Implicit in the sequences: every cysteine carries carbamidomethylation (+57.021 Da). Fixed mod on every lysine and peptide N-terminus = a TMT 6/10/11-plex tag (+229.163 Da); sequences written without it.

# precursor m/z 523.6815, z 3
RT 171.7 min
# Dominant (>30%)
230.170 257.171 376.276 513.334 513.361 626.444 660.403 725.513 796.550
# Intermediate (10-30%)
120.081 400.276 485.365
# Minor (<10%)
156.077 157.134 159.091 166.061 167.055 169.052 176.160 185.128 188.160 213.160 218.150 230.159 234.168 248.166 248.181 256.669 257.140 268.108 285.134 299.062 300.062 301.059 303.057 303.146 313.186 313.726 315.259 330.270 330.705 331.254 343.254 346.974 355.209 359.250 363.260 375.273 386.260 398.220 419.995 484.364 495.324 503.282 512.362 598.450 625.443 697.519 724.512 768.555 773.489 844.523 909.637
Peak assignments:
- y(1), 376.276
- y(2), 513.334
- y(2)++, 257.171
- y(3), 660.403
- y(3)++, 330.705
- y(4), 773.489
- y(5), 844.523
- b(1), 343.254
- b(2), 400.276
- b(3), 513.361
- b(4), 626.444
- b(5), 725.513
- b(6), 796.550
- b(7), 909.637
- y(1)-NH3, 359.250
- y(2)-H2O, 495.324
- a(1), 315.259
- a(3), 485.365
- a(4), 598.450
- a(5), 697.519
- a(6), 768.555
- internal AI-CO, 157.134
- internal AI, 185.128
- internal LV, 213.160
- internal FH-CO, 257.140
- internal FH, 285.134
- internal IFH, 398.220
- F immonium, 120.081
- intact tag, 230.170
Proposed sequence: IGLLVAIFHK
Posterior probability: 0.99
Theoretical neutral mass: 1568.0220 Da; Precursor error: +0.4 ppm; Backbone bonds with an ion: 9 of 9; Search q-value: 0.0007; Precursor neutral mass: 1568.023 Da

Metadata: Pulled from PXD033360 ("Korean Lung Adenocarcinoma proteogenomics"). The analysed material came from Homo sapiens. Conditions of this sample: material: lung tissue; clinical group: never-smoker lung adenocarcinoma without EGFR or ALK alteration; extract: tryptic peptides, high-pH reversed-phase fraction, global proteome; fraction: 5. Cleavage enzyme: trypsin. Fragmentation was carried out by HCD, with Q Exactive as the instrument.